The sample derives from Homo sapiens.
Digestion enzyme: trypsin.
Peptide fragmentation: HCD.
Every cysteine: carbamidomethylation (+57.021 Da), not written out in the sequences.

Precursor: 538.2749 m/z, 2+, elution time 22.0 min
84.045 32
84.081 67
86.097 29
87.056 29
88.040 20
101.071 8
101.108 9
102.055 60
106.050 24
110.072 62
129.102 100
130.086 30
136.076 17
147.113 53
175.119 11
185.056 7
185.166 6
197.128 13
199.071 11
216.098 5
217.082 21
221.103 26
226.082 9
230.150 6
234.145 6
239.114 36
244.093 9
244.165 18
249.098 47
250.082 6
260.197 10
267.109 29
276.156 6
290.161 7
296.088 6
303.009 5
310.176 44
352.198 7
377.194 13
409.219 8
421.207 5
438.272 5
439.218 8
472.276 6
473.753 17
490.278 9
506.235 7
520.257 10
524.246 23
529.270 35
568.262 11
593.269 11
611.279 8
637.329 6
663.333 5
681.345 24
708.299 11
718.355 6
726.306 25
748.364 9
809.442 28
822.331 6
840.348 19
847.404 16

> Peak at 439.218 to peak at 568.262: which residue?
Spacing 129.044 -> glutamate (E), residue mass 129.043.

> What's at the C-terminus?
The residue is lysine (K).

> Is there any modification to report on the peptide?
No, none to report.

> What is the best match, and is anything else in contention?
* EHKLEEYK | firm

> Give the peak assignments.
84.045 = immonium E-18 | 84.081 = immonium K-17 | 86.097 = immonium L/I | 101.108 = immonium K | 102.055 = a1 | 110.072 = immonium H | 129.102 = y1-18 | 130.086 = y1-17 | 136.076 = immonium Y | 147.113 = y1 | 239.114 = a2 | 249.098 = b2-18 | 267.109 = b2 | 310.176 = y2 | 377.194 = b3-18 | 421.207 = y3-18 | 439.218 = y3 | 473.753 = y7(2+) | 490.278 = b4-18 | 529.270 = prec-18(2+) | 568.262 = y4 | 637.329 = b5 | 663.333 = y5-18 | 681.345 = y5 | 748.364 = b6-18 | 809.442 = y6

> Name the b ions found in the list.
b2 and b5.